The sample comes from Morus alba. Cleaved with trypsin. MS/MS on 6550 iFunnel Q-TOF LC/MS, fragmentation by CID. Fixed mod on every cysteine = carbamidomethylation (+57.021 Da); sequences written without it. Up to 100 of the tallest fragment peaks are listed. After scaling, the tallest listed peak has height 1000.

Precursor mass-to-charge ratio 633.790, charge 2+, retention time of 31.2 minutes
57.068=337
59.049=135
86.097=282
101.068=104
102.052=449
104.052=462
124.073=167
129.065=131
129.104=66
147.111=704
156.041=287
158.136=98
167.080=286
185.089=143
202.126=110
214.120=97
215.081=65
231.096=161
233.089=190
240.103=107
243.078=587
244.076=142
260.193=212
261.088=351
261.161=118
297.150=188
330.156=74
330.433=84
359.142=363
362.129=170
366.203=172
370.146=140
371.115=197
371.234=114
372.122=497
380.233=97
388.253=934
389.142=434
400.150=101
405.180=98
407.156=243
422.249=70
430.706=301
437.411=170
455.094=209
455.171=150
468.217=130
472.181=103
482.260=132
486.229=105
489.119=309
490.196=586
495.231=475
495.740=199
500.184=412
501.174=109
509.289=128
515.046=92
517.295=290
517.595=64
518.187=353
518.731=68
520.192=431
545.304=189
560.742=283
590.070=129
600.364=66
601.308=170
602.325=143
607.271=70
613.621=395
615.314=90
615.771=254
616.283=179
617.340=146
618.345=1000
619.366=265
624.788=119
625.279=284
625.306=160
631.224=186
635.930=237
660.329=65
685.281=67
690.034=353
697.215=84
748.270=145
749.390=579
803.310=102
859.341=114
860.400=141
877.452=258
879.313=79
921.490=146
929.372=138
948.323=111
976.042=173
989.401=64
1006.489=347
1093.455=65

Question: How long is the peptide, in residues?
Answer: Its length is 10 residues.

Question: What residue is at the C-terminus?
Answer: Lysine, symbol K.

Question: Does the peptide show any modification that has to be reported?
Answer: Modifications to report: none.

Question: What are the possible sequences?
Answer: EMEQMTEQIK (very high)

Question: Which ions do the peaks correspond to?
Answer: 86.097 imm(L/I); 104.052 imm(M); 147.111 y1; 231.096 int. TE; 233.089 a2; 243.078 b2-H2O; 260.193 y2; 261.088 b2; 362.129 a3; 371.234 y3-NH3; 372.122 b3-H2O; 388.253 y3; 430.706 y7-NH3++; 490.196 a4; 495.231 y8-NH3++; 500.184 b4-H2O; 501.174 b4-NH3; 517.295 y4; 518.187 b4; 560.742 y9-NH3++; 601.308 y5-NH3; 618.345 y5; 624.788 precursor-H2O++; 625.279 precursor-NH3++; 631.224 b5-H2O; 749.390 y6; 860.400 y7-NH3; 877.452 y7; 879.313 b7; 1006.489 y8

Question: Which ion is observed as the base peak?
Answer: The annotation at m/z 618.345 is y5, which stands for the last 5 residues (TEQIK), charge 1+.

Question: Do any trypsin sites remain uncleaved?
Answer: No.

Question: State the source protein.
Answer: Nuclear pore glycoprotein p62 (L484_021801, W9QHK9, Morus notabilis), residues 164 to 173.